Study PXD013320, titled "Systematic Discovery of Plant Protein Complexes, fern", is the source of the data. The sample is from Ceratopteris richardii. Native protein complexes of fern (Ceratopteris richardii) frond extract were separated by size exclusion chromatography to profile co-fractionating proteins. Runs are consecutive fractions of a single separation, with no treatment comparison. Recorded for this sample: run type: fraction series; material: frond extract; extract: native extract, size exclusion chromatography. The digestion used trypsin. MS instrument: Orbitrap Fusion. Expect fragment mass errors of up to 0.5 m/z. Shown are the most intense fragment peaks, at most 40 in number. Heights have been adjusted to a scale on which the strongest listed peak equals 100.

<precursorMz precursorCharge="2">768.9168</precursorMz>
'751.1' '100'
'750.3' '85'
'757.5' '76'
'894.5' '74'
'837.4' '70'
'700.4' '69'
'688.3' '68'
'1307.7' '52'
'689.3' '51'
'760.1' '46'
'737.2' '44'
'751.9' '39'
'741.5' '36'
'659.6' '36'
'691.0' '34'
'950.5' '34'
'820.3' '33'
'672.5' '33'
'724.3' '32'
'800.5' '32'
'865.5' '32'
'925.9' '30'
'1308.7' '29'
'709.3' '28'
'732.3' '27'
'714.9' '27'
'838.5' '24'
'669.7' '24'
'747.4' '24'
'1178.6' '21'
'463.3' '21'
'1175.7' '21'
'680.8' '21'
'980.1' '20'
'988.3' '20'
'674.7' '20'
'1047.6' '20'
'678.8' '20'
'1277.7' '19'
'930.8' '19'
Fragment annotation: {"y6+": 750.3, "y7+": 837.4, "b6+": 700.4, "y11+": 1307.7, "p-H2O++": 760.1, "y8+": 950.5, "y11+ M+1": 1308.7, "y7+ M+1": 838.5, "y10+": 1178.6, "b10+": 1175.7, "b9+": 1047.6}
First choice: TKEDLISFIQTNK (confidence 0.99)
Modifications: none
Mass error: -0.3 ppm
Explained intensity: 31%
Measured neutral mass: 1535.819 Da